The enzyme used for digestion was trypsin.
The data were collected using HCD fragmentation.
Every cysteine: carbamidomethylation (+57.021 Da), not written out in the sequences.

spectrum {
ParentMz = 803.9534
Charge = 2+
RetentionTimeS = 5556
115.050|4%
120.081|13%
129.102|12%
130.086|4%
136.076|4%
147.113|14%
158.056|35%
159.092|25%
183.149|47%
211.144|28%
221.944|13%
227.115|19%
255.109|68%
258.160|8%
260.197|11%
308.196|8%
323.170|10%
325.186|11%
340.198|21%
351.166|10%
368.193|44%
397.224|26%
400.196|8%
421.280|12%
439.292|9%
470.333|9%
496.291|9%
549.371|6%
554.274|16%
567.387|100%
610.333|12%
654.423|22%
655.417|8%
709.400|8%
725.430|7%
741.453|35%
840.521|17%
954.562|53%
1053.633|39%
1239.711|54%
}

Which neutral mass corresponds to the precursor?
A neutral mass of 1605.892 Da follows from (m/z − 1.00728) × 2.

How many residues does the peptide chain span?
Length: 14 residues.

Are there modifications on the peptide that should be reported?
Yes, the peptide carries carbamylation on the N-terminus.

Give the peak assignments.
- 129.102: y1-H2O+
- 130.086: y1-NH3+
- 147.113: y1+
- 158.056: b1+
- 159.092: imm(W)
- 183.149: internal PI-CO
- 211.144: internal PI
- 227.115: a2+
- 255.109: b2+
- 260.197: y2+
- 308.196: internal PPL
- 340.198: a3+
- 351.166: b3-NH3+
- 368.193: b3+
- 397.224: internal PIW
- 400.196: internal WVN
- 421.280: internal PPLL
- 470.333: y4+
- 496.291: internal PIWV
- 554.274: b4+
- 567.387: y5+
- 610.333: internal PIWVN
- 654.423: y6+
- 709.400: internal PIWVNV
- 725.430: y13++
- 741.453: y7+
- 840.521: y8+
- 954.562: y9+
- 1053.633: y10+
- 1239.711: y11+

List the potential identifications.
{"(carb)-NPIWVNVSSPPLLK": "99%"}